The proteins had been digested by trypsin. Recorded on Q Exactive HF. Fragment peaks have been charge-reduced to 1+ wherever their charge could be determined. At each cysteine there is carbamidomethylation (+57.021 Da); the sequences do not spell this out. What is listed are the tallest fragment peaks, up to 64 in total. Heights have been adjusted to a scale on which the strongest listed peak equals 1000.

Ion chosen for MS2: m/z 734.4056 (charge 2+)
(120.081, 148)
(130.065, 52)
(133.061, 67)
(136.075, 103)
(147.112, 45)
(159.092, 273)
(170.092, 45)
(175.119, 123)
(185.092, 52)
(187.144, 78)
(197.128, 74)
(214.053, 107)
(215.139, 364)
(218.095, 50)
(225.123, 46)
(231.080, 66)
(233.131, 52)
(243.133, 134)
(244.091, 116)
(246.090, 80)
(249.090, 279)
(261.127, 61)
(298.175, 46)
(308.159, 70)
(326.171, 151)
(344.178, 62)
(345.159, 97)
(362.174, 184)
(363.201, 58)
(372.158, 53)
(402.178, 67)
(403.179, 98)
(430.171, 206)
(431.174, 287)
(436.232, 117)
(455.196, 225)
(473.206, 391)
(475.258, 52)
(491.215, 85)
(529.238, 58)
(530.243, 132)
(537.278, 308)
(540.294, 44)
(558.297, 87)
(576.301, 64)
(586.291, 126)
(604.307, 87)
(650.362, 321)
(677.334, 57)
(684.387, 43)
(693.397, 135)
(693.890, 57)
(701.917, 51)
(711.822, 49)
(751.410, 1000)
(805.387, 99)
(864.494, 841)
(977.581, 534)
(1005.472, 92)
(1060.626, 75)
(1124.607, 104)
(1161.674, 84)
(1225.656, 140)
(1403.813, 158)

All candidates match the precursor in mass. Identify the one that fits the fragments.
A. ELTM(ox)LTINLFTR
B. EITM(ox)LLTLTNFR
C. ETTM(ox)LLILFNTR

EITM(ox)LLTLTNFR, listed as B. Matched b and y fragment ions: 10 for A, 13 for B and 3 for C.

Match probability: 90%
Assignments:
  120.081 imm. F
  175.119 y1
  215.139 a2
  225.123 b2-H2O
  231.080 internal-TM(ox)-H2O
  233.131 internal-M(ox)L-CO
  243.133 b2
  249.090 internal-TM(ox)
  261.127 internal-M(ox)L
  326.171 b3-H2O
  344.178 b3
  362.174 internal-ITM(ox)
  436.232 y3
  473.206 b4-H2O
  475.258 internal-ITM(ox)L
  491.215 b4
  537.278 y4
  586.291 b5-H2O
  604.307 b5
  650.362 y5
  751.410 y6
  864.494 y7
  977.581 y8
  1124.607 y9
  1225.656 y10